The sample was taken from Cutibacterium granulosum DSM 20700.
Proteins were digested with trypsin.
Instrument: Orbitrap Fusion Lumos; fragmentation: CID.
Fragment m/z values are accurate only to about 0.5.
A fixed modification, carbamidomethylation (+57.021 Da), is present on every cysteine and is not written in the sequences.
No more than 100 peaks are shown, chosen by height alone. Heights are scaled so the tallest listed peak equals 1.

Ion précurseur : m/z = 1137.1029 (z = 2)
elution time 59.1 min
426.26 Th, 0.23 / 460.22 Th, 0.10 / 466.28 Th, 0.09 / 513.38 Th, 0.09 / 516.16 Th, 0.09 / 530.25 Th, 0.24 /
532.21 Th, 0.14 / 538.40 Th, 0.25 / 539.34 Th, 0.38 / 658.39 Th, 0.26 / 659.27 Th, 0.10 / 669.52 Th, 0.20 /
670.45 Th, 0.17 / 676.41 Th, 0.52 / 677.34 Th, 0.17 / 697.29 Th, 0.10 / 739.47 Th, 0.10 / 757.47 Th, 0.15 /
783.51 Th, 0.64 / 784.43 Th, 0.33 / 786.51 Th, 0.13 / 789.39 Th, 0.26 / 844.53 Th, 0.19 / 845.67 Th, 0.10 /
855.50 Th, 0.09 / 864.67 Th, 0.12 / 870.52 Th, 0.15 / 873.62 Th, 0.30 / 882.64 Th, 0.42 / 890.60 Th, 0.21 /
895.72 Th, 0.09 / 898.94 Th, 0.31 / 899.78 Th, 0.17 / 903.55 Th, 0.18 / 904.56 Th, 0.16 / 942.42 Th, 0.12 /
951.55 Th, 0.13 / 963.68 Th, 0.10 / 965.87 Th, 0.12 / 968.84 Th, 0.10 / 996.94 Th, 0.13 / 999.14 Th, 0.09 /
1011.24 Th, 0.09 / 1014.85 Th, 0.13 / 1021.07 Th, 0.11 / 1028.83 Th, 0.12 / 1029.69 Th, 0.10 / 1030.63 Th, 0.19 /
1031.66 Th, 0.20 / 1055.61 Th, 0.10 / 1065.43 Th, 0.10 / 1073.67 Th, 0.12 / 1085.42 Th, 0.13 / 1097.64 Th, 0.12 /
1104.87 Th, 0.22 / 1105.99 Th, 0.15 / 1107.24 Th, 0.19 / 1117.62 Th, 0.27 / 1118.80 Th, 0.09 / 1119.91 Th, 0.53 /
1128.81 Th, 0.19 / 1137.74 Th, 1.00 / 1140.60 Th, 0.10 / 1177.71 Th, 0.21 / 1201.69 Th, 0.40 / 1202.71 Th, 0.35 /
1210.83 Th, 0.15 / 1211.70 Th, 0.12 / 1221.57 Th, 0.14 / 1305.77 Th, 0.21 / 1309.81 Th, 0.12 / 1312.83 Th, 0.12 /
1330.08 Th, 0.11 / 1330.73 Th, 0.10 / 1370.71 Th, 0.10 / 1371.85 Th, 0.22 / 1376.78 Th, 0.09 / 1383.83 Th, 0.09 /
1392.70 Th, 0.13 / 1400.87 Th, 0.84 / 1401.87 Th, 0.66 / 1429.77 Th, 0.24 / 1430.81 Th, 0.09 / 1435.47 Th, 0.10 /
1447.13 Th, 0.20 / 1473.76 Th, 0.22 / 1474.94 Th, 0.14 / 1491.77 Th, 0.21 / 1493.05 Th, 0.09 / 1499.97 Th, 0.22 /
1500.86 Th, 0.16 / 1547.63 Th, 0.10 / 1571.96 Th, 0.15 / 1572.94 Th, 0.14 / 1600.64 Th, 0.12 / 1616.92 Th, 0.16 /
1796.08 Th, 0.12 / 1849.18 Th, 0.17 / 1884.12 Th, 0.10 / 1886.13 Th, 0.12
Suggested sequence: SFGVSPQAVAQGLQNLHLGGHR
Match probability: 0.99
Mods: none; Precursor mass error: +3.8 ppm; Share of listed intensity explained: 32%; Backbone bonds with an ion: 10 of 21; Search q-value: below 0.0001; Source protein: UDP-N-acetylmuramoylalanine--D-glutamate ligase (murD, A0A9X5LUX9); Protein's organism: Cutibacterium granulosum; Precursor neutral mass: 2272.191 Da
Peak assignments:
y4+ 426.26
b5-H2O+ 460.22
y5+ 539.34
y6-H2O+ 658.39
y6-H2O+ 13C 659.27
y6+ 676.41
y6+ 13C 677.34
b8-NH3+ 757.47
y7+ 789.39
b9-H2O+ 855.50
b9+ 873.62
y17++ 898.94
y8+ 903.55
y9+ 1031.66
b11-NH3+ 1055.61
y11+ 1201.69
y11+ 13C 1202.71
b14+ 1370.71
y13+ 1400.87
y13+ 13C 1401.87
y14+ 1499.97
y14+ 13C 1500.86
y17+ 1796.08